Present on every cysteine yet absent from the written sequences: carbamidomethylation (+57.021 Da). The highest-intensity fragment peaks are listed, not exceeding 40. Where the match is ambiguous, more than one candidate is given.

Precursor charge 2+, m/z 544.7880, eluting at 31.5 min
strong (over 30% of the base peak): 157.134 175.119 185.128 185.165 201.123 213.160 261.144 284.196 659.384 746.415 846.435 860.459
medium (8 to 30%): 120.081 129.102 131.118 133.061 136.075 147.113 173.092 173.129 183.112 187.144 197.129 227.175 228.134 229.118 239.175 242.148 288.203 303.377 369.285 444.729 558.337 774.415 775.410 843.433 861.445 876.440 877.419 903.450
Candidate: DLNSTAQALR
Confidence in the match: 0.99
Close rivals: none close
Mods: none | Calculated monoisotopic mass: 1087.5622 Da | Explained intensity: 28% | Order not fixed by the main ion series: D1-L2, A6-A8
Fragment ions:
201.123 → a2
860.459 → y8
175.119 → y1
746.415 → y7
659.384 → y6
558.337 → y5
229.118 → b2
843.433 → y8-NH3
288.203 → y2

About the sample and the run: Enzyme used for proteolysis: trypsin. Fragment ions were generated by HCD.